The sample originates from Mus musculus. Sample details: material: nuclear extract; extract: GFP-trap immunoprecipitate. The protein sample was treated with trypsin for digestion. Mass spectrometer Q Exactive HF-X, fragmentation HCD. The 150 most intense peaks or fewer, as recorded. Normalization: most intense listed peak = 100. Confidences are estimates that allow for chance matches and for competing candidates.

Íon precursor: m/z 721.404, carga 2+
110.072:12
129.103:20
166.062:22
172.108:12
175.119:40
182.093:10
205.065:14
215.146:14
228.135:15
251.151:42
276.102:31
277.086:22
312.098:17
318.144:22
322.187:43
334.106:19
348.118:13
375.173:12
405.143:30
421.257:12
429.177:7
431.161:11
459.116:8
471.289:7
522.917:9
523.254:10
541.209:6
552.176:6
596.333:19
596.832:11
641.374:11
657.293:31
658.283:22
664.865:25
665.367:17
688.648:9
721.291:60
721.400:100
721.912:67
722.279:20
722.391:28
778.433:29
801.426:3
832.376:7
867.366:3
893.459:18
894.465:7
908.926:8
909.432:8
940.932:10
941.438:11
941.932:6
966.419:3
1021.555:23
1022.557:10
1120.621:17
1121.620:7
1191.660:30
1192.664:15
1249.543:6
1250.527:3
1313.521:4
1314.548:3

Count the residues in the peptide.
13 residues long.

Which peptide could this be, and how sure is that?
  IHAVKDHGLQAPR - near certain

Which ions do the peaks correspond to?
322.187: b3 | 251.151: b2 | 175.119: y1 | 1191.660: y11 | 778.433: y7 | 664.865: y12^2+ | 1021.555: y9 | 596.333: y11^2+ | 893.459: y8 | 1120.621: y10 | 665.367: y12^2+ iso1 | 1192.664: y11 iso1 | 110.072: imm. H | 421.257: b4 | 596.832: y11^2+ iso1 | 641.374: y6 | 1022.557: y9 iso1 | 1121.620: y10 iso1 | 894.465: y8 iso1

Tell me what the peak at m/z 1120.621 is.
The signal at m/z 1120.621 is annotated y10: the last 10 residues (VKDHGLQAPR), charge 1+.

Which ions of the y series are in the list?
y1, y6, y7, y8, y9, y10, y11 and y12.

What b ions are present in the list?
b2, b3 and b4.